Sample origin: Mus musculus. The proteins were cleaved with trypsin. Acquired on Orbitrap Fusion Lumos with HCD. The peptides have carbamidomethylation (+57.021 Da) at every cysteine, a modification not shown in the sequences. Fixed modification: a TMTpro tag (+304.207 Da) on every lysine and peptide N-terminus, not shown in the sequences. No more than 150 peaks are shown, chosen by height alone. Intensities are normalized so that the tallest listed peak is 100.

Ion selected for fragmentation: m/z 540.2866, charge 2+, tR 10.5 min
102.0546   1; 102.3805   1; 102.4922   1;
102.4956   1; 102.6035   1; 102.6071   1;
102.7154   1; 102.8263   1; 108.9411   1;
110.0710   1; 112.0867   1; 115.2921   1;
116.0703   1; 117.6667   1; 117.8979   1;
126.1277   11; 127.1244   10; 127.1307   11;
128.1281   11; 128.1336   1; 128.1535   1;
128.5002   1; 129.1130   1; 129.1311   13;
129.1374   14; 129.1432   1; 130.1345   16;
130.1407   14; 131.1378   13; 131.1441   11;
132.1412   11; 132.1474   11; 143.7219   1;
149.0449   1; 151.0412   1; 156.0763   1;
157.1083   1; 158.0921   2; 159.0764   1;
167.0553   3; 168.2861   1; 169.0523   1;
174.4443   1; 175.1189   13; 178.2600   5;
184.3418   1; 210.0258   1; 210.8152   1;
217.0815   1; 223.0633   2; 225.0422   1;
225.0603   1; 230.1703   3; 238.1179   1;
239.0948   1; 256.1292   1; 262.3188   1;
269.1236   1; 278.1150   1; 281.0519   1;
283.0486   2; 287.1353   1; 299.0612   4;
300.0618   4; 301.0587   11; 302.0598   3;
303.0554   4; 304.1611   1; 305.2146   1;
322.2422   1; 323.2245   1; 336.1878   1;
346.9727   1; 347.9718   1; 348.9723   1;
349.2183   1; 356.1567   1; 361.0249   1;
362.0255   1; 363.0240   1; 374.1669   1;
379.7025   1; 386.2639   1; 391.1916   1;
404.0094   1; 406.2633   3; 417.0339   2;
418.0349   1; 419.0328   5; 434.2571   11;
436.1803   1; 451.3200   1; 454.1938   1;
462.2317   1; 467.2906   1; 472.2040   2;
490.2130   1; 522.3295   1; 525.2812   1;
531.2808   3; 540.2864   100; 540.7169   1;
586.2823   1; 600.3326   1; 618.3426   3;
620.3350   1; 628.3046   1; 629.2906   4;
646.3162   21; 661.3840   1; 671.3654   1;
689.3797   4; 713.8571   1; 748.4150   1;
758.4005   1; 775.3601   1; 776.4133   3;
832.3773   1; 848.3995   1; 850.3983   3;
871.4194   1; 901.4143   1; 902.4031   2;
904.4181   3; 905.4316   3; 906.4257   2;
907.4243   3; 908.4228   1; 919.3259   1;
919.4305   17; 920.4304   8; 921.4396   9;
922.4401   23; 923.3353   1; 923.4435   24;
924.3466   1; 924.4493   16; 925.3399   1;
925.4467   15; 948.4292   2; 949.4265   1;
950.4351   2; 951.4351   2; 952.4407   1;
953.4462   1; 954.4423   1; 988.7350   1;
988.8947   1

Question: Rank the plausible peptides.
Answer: EPSASER - 95%

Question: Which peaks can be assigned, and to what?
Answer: 175.1189 y1, 304.1611 y2, 391.1916 y3, 462.2317 y4, 646.3162 y6, 434.2571 b1, 618.3426 b3, 689.3797 b4, 776.4133 b5, 157.1083 y1-H2O, 158.0921 y1-NH3, 287.1353 y2-NH3, 374.1669 y3-NH3, 628.3046 y6-H2O, 629.2906 y6-NH3, 600.3326 b3-H2O, 671.3654 b4-H2O, 758.4005 b5-H2O, 406.2633 a1, 661.3840 a4, 748.4150 a5, 531.2808 precursor-H2O(2+), 540.2864 precursor(2+), 238.1179 internal PSA-H2O, 256.1292 internal PSA, 472.2040 internal PSASE, 102.0546 immonium E, 112.0867 immonium R-NH3, 129.1130 immonium R, 305.2146 whole tag, 126.1277 reporter, 127.1244 reporter, 127.1307 reporter, 128.1281 reporter, 128.1336 reporter, 129.1311 reporter, 129.1374 reporter, 129.1432 reporter, 130.1345 reporter, 130.1407 reporter, 131.1378 reporter, 131.1441 reporter, 132.1412 reporter, 132.1474 reporter

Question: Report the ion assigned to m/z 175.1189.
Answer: m/z 175.1189 represents y1, namely the last residue (R), charge 1+.